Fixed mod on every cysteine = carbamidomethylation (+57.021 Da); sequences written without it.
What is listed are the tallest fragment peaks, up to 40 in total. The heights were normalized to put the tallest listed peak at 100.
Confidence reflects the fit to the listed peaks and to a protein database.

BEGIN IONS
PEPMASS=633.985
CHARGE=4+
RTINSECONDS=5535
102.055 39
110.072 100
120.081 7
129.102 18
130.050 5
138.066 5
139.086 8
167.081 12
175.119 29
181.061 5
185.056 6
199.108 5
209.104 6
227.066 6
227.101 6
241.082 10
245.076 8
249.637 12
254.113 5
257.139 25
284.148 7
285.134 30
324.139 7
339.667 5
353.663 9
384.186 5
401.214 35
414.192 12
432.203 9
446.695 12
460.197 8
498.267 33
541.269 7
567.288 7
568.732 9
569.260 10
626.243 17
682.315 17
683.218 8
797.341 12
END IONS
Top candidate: HFFHHADEDDEEEDDS[+79.9663]PPER (confidence 99%)
Modified residues: phosphorylation on S16 | Calculated mass: 2531.9139 Da | Backbone bonds with an ion: 10 of 19 | Source protein: Inositol hexakisphosphate and diphosphoinositol-pentakisphosphate kinase 2 (PPIP5K2, O43314) | Protein positions: 23-42 | Species: Homo sapiens | Observed mass: 2531.911 Da | Order not shown by the fragments: H1-F2, A6-D7, E8-D9, E11-S16, P18-E19
Fragment matches: 175.119 (y1), 401.214 (y3), 498.267 (y4), 249.637 (y4 2+), 285.134 (b2), 432.203 (b3), 569.260 (b4), 353.663 (b5 2+), 446.695 (b7 2+), 568.732 (b9 2+), 626.243 (b10 2+), 384.186 (y3-NH3), 567.288 (y5-H3PO4), 284.148 (y5-H3PO4 2+), 682.315 (y6-H3PO4), 797.341 (y7-H3PO4), 414.192 (b3-H2O), 257.139 (a2), 541.269 (a4), 199.108 (internal PE-CO), 209.104 (internal HA), 227.066 (internal DE-H2O), 227.101 (internal PE), 245.076 (internal DE), 102.055 (immonium E), 110.072 (immonium H), 120.081 (immonium F)

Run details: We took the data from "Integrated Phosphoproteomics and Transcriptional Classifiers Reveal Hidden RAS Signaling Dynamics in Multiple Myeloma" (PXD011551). organism=Homo sapiens. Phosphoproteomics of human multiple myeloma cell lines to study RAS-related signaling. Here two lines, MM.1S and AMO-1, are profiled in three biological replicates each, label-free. The sample: health: multiple myeloma; strain: MM.1S; extract: phosphopeptide enrichment (Fe3+-IMAC). Digestion of the proteins employed trypsin. Tandem mass spectra were obtained on Q Exactive Plus by means of HCD fragmentation.